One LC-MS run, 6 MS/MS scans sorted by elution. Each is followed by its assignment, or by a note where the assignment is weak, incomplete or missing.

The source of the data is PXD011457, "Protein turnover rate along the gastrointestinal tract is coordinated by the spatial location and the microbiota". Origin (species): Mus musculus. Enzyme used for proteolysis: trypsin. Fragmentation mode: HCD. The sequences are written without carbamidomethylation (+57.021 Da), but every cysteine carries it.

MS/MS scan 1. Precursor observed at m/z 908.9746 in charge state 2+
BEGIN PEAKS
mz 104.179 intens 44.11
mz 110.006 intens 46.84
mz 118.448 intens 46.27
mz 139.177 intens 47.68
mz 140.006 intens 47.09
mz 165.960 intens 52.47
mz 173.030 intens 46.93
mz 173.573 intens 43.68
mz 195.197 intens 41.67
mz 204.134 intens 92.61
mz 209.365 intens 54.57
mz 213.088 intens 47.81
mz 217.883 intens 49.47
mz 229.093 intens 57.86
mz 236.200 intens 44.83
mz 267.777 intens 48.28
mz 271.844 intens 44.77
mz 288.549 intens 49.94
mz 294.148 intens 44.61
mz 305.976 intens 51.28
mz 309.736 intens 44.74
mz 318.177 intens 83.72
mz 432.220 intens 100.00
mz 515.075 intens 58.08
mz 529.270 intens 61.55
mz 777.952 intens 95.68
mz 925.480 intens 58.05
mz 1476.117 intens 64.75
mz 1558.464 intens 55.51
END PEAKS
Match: ERKDEIATVETINNGK
Probability: 0.90
Molecular formula: C75H129N23O29; Error: +1.1 ppm; Bond coverage: 4 of 15; Precursor neutral mass: 1815.935 Da
Assigned peaks:
BEGIN PEAKS
mz 104.179 intens 44.11 n/a
mz 110.006 intens 46.84 n/a
mz 118.448 intens 46.27 n/a
mz 139.177 intens 47.68 n/a
mz 140.006 intens 47.09 n/a
mz 165.960 intens 52.47 n/a
mz 173.030 intens 46.93 n/a
mz 173.573 intens 43.68 n/a
mz 195.197 intens 41.67 n/a
mz 204.134 intens 92.61 y2
mz 209.365 intens 54.57 n/a
mz 213.088 intens 47.81 n/a
mz 217.883 intens 49.47 n/a
mz 229.093 intens 57.86 n/a
mz 236.200 intens 44.83 n/a
mz 267.777 intens 48.28 n/a
mz 271.844 intens 44.77 n/a
mz 288.549 intens 49.94 n/a
mz 294.148 intens 44.61 n/a
mz 305.976 intens 51.28 n/a
mz 309.736 intens 44.74 n/a
mz 318.177 intens 83.72 y3
mz 432.220 intens 100.00 y4
mz 515.075 intens 58.08 n/a
mz 529.270 intens 61.55 b4
mz 777.952 intens 95.68 n/a
mz 925.480 intens 58.05 b8-H2O
mz 1476.117 intens 64.75 n/a
mz 1558.464 intens 55.51 n/a
END PEAKS

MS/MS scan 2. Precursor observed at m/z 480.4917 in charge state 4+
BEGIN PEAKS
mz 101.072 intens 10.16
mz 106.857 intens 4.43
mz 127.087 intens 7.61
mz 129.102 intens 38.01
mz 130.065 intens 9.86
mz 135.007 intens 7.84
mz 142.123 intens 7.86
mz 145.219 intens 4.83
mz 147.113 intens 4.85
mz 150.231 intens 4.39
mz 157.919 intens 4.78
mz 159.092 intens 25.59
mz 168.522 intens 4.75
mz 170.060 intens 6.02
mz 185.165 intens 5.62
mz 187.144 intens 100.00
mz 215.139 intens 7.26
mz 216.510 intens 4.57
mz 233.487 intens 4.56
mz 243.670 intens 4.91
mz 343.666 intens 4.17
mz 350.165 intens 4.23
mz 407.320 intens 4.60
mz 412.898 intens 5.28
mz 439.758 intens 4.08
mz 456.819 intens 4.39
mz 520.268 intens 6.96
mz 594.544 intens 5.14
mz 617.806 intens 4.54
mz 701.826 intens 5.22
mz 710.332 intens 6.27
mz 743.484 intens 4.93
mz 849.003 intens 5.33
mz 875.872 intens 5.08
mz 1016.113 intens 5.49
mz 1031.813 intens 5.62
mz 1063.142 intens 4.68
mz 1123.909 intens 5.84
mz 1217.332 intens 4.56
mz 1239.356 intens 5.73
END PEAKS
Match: TIVWEGKNENEVGRCK
Probability: 0.90
Molecular formula: C81H131N25O27S; Error: +0.5 ppm; Bond coverage: 4 of 15; Precursor neutral mass: 1917.938 Da
Assigned peaks:
BEGIN PEAKS
mz 101.072 intens 10.16 n/a
mz 106.857 intens 4.43 n/a
mz 127.087 intens 7.61 n/a
mz 129.102 intens 38.01 y1-H2O
mz 130.065 intens 9.86 n/a
mz 135.007 intens 7.84 n/a
mz 142.123 intens 7.86 n/a
mz 145.219 intens 4.83 n/a
mz 147.113 intens 4.85 y1
mz 150.231 intens 4.39 n/a
mz 157.919 intens 4.78 n/a
mz 159.092 intens 25.59 imm W
mz 168.522 intens 4.75 n/a
mz 170.060 intens 6.02 n/a
mz 185.165 intens 5.62 n/a
mz 187.144 intens 100.00 a2
mz 215.139 intens 7.26 b2
mz 216.510 intens 4.57 n/a
mz 233.487 intens 4.56 n/a
mz 243.670 intens 4.91 n/a
mz 343.666 intens 4.17 n/a
mz 350.165 intens 4.23 n/a
mz 407.320 intens 4.60 n/a
mz 412.898 intens 5.28 n/a
mz 439.758 intens 4.08 n/a
mz 456.819 intens 4.39 n/a
mz 520.268 intens 6.96 y4
mz 594.544 intens 5.14 n/a
mz 617.806 intens 4.54 n/a
mz 701.826 intens 5.22 y12-NH3 2+
mz 710.332 intens 6.27 y12 2+
mz 743.484 intens 4.93 n/a
mz 849.003 intens 5.33 n/a
mz 875.872 intens 5.08 n/a
mz 1016.113 intens 5.49 n/a
mz 1031.813 intens 5.62 n/a
mz 1063.142 intens 4.68 n/a
mz 1123.909 intens 5.84 n/a
mz 1217.332 intens 4.56 n/a
mz 1239.356 intens 5.73 n/a
END PEAKS

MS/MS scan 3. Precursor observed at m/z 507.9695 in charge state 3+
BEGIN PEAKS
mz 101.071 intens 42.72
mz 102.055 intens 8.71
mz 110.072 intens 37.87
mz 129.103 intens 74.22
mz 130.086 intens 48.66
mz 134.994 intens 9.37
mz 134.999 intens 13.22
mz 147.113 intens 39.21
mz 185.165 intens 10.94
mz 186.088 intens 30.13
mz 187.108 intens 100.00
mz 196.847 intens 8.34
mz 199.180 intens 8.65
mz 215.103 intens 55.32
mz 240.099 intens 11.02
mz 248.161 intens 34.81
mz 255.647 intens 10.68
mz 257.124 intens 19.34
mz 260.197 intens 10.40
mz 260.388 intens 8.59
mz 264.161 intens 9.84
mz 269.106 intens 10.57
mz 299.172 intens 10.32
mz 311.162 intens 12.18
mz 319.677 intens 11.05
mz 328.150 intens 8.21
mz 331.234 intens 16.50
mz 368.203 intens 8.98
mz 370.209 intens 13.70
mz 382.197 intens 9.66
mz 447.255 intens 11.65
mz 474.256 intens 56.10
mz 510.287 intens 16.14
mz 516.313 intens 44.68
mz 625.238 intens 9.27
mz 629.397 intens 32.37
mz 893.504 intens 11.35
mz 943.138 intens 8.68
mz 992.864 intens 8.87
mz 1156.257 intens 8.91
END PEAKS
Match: KLMHQAALLGQALK
Probability: 0.99
Molecular formula: C68H120N20O17S; Error: +0.4 ppm; Bond coverage: 7 of 13; Precursor neutral mass: 1520.887 Da
Assigned peaks:
BEGIN PEAKS
mz 101.071 intens 42.72 imm Q
mz 102.055 intens 8.71 n/a
mz 110.072 intens 37.87 imm H
mz 129.103 intens 74.22 y1-H2O
mz 130.086 intens 48.66 y1-NH3
mz 134.994 intens 9.37 n/a
mz 134.999 intens 13.22 n/a
mz 147.113 intens 39.21 y1
mz 185.165 intens 10.94 n/a
mz 186.088 intens 30.13 n/a
mz 187.108 intens 100.00 n/a
mz 196.847 intens 8.34 n/a
mz 199.180 intens 8.65 n/a
mz 215.103 intens 55.32 n/a
mz 240.099 intens 11.02 n/a
mz 248.161 intens 34.81 n/a
mz 255.647 intens 10.68 b4 2+
mz 257.124 intens 19.34 int. GQA
mz 260.197 intens 10.40 y2
mz 260.388 intens 8.59 n/a
mz 264.161 intens 9.84 n/a
mz 269.106 intens 10.57 n/a
mz 299.172 intens 10.32 int. LGQ
mz 311.162 intens 12.18 b5-NH3 2+
mz 319.677 intens 11.05 b5 2+
mz 328.150 intens 8.21 n/a
mz 331.234 intens 16.50 y3
mz 368.203 intens 8.98 n/a
mz 370.209 intens 13.70 int. LGQA
mz 382.197 intens 9.66 b7-NH3 2+
mz 447.255 intens 11.65 b8 2+
mz 474.256 intens 56.10 n/a
mz 510.287 intens 16.14 b4
mz 516.313 intens 44.68 y5
mz 625.238 intens 9.27 n/a
mz 629.397 intens 32.37 y6
mz 893.504 intens 11.35 b8
mz 943.138 intens 8.68 n/a
mz 992.864 intens 8.87 n/a
mz 1156.257 intens 8.91 n/a
END PEAKS

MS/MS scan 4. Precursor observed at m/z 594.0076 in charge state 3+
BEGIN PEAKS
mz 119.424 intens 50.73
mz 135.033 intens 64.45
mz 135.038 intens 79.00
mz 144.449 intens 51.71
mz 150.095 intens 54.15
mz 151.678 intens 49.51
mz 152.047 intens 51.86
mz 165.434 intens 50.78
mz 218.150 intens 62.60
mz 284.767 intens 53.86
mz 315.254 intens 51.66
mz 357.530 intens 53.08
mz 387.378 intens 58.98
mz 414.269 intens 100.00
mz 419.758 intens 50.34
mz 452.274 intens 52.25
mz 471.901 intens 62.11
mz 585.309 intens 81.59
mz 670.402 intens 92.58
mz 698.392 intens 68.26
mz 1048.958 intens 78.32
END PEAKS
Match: VRAGSNILGNSPSLPVAK
Probability: 0.60
Alternative assignments: other 0.40
Precursor neutral mass: 1779.001 Da
Assigned peaks:
BEGIN PEAKS
mz 119.424 intens 50.73 n/a
mz 135.033 intens 64.45 n/a
mz 135.038 intens 79.00 n/a
mz 144.449 intens 51.71 n/a
mz 150.095 intens 54.15 n/a
mz 151.678 intens 49.51 n/a
mz 152.047 intens 51.86 n/a
mz 165.434 intens 50.78 n/a
mz 218.150 intens 62.60 y2
mz 284.767 intens 53.86 n/a
mz 315.254 intens 51.66 n/a
mz 357.530 intens 53.08 n/a
mz 387.378 intens 58.98 n/a
mz 414.269 intens 100.00 y4
mz 419.758 intens 50.34 n/a
mz 452.274 intens 52.25 n/a
mz 471.901 intens 62.11 n/a
mz 585.309 intens 81.59 b6
mz 670.402 intens 92.58 a7
mz 698.392 intens 68.26 b7
mz 1048.958 intens 78.32 n/a
END PEAKS

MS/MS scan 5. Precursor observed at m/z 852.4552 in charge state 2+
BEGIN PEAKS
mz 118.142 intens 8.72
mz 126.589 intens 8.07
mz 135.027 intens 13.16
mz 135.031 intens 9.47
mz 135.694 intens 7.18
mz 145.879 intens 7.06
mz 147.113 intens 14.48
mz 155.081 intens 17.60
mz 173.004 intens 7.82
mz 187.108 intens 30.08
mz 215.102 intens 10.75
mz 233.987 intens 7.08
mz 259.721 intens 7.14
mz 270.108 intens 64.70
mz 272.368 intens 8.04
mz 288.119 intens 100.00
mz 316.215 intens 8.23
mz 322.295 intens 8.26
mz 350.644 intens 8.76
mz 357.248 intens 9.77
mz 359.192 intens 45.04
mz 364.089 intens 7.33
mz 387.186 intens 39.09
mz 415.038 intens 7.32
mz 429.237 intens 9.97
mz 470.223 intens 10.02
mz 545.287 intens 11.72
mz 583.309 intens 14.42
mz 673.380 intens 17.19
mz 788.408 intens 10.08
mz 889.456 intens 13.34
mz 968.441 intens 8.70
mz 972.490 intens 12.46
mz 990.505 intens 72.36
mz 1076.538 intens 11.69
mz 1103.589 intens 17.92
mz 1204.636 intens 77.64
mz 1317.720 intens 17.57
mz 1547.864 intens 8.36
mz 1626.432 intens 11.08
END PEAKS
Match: ATDVLTITTDRCPLK
Probability: 0.99
Molecular formula: C72H126N20O25S; Error: +2.0 ppm; Bond coverage: 10 of 14; Precursor neutral mass: 1702.896 Da
Assigned peaks:
BEGIN PEAKS
mz 118.142 intens 8.72 n/a
mz 126.589 intens 8.07 n/a
mz 135.027 intens 13.16 n/a
mz 135.031 intens 9.47 n/a
mz 135.694 intens 7.18 n/a
mz 145.879 intens 7.06 n/a
mz 147.113 intens 14.48 y1
mz 155.081 intens 17.60 b2-H2O
mz 173.004 intens 7.82 n/a
mz 187.108 intens 30.08 int. DV-CO
mz 215.102 intens 10.75 int. DV
mz 233.987 intens 7.08 n/a
mz 259.721 intens 7.14 n/a
mz 270.108 intens 64.70 b3-H2O
mz 272.368 intens 8.04 n/a
mz 288.119 intens 100.00 b3
mz 316.215 intens 8.23 n/a
mz 322.295 intens 8.26 n/a
mz 350.644 intens 8.76 n/a
mz 357.248 intens 9.77 y3
mz 359.192 intens 45.04 a4
mz 364.089 intens 7.33 n/a
mz 387.186 intens 39.09 b4
mz 415.038 intens 7.32 n/a
mz 429.237 intens 9.97 int. TDVL
mz 470.223 intens 10.02 n/a
mz 545.287 intens 11.72 n/a
mz 583.309 intens 14.42 b6-H2O
mz 673.380 intens 17.19 y5
mz 788.408 intens 10.08 y6
mz 889.456 intens 13.34 y7
mz 968.441 intens 8.70 n/a
mz 972.490 intens 12.46 y8-H2O
mz 990.505 intens 72.36 y8
mz 1076.538 intens 11.69 n/a
mz 1103.589 intens 17.92 y9
mz 1204.636 intens 77.64 y10
mz 1317.720 intens 17.57 y11
mz 1547.864 intens 8.36 n/a
mz 1626.432 intens 11.08 n/a
END PEAKS

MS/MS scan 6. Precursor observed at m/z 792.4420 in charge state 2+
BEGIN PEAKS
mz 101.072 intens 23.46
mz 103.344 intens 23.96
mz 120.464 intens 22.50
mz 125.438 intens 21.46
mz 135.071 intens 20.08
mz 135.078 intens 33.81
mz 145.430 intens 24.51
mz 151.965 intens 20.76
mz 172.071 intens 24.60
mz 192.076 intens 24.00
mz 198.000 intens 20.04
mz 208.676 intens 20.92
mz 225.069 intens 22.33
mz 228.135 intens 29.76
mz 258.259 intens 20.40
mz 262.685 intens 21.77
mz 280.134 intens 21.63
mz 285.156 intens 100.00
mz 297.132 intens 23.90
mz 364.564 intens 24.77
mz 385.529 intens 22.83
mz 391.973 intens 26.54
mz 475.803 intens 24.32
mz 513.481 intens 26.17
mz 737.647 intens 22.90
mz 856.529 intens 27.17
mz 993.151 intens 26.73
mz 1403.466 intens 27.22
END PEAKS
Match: LNGLQDSAQLGNLLK
Probability: 0.60
Alternative assignments: other 0.40
Precursor neutral mass: 1582.869 Da
Assigned peaks:
BEGIN PEAKS
mz 101.072 intens 23.46 imm Q
mz 103.344 intens 23.96 n/a
mz 120.464 intens 22.50 n/a
mz 125.438 intens 21.46 n/a
mz 135.071 intens 20.08 n/a
mz 135.078 intens 33.81 n/a
mz 145.430 intens 24.51 n/a
mz 151.965 intens 20.76 n/a
mz 172.071 intens 24.60 n/a
mz 192.076 intens 24.00 n/a
mz 198.000 intens 20.04 n/a
mz 208.676 intens 20.92 n/a
mz 225.069 intens 22.33 n/a
mz 228.135 intens 29.76 b2
mz 258.259 intens 20.40 n/a
mz 262.685 intens 21.77 n/a
mz 280.134 intens 21.63 n/a
mz 285.156 intens 100.00 b3
mz 297.132 intens 23.90 n/a
mz 364.564 intens 24.77 n/a
mz 385.529 intens 22.83 n/a
mz 391.973 intens 26.54 n/a
mz 475.803 intens 24.32 n/a
mz 513.481 intens 26.17 n/a
mz 737.647 intens 22.90 n/a
mz 856.529 intens 27.17 y8
mz 993.151 intens 26.73 n/a
mz 1403.466 intens 27.22 n/a
END PEAKS